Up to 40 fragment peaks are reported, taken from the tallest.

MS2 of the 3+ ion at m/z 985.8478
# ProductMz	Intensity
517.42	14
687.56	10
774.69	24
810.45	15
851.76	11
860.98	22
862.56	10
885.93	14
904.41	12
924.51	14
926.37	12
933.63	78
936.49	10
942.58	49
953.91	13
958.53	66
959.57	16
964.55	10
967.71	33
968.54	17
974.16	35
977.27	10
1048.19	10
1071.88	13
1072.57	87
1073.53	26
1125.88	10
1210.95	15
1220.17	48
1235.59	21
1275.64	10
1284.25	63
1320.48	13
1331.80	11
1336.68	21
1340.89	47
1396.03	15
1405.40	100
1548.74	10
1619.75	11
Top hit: ILLYDASKSESIEVATYNPSSGLQLEK
Probability: 0.99
PTMs: none
Theoretical neutral mass: 2954.5124 Da
Precursor error: +3.1 ppm
Bond coverage: 11 of 26
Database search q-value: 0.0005
Protein match: Metabotropic glutamate receptor 2 (CGI_10007225, K1QQK5)
Residues: 389-415
Taxon: Magallana gigas
Measured neutral mass: 2954.522 Da
Peak assignments:
ion	m/z
y4	517.42
y6 +GL	687.56
y9 +PSS	958.53
y10 +N	1072.57
y11 +Y	1235.59
y12 +T	1336.68
b14	1548.74
b15 +A	1619.75
b15^2	810.45
b16^2 +T	860.98
b17^2 +Y	942.58
b19^2 +NP	1048.19
b23^2	1220.17
b24^2 +Q	1284.25
b25^2 +L	1340.89
b26^2 +E	1405.40
y18-H2O^2	974.16
b17-H2O^2	933.63
b25-H2O^2	1331.80
b8 or y25-H2O^3	904.41
b24-NH3^2 or b24-H2O^2	1275.64
y9 13C	959.57
y10 13C	1073.53

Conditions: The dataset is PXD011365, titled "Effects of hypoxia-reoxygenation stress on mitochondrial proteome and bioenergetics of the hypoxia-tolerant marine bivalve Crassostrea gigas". The analysed material came from Magallana gigas. Sample details: material: gill mitochondria. The peptides come from proteins digested with trypsin. Fragment ions were generated by CID. Fragment m/z values are accurate only to about 0.5.